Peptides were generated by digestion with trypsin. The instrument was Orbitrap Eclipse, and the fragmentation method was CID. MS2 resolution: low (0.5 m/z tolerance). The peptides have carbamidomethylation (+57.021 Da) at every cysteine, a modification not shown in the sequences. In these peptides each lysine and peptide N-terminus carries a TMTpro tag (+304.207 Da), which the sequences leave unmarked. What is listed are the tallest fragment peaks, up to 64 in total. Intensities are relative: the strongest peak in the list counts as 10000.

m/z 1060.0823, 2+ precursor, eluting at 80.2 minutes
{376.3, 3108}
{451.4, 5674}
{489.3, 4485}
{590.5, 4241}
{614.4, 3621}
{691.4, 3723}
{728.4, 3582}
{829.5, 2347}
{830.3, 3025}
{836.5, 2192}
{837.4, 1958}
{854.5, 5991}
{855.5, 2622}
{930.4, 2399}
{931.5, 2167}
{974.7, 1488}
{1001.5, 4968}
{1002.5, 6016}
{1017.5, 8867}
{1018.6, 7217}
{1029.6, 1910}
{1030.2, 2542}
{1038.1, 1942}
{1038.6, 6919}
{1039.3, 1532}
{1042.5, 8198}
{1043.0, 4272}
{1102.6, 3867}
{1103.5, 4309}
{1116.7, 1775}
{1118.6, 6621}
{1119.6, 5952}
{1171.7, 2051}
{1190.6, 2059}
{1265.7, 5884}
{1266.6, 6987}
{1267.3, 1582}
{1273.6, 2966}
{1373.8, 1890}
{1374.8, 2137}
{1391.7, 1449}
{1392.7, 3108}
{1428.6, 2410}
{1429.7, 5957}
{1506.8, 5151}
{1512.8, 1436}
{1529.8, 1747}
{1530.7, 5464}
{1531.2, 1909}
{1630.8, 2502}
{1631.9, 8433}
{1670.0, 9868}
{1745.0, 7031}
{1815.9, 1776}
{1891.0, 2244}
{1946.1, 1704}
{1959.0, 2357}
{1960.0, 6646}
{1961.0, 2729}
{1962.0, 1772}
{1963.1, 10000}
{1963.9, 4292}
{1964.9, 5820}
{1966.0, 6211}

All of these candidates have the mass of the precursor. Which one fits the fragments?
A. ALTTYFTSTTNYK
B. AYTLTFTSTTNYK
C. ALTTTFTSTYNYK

Candidate A, ALTTYFTSTTNYK. Matched b and y ions: 19 for A, 13 for B and 11 for C.

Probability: 0.99
Fragment annotation:
1017.5 → y6
1018.6 → y6 M+1
1118.6 → y7
854.5 → b5
1119.6 → y7 M+1
1265.7 → y8
451.4 → y1
1001.5 → b6
489.3 → b2
590.5 → b3
1102.6 → b7
691.4 → b4
614.4 → y2
728.4 → y3
376.3 → b1
855.5 → b5 M+1
1630.8 → y11
1428.6 → y9
930.4 → y5
829.5 → y4
836.5 → b5-H2O
1171.7 → b8-H2O
1373.8 → b10-H2O
1529.8 → y10
1391.7 → b10
1512.8 → y10-NH3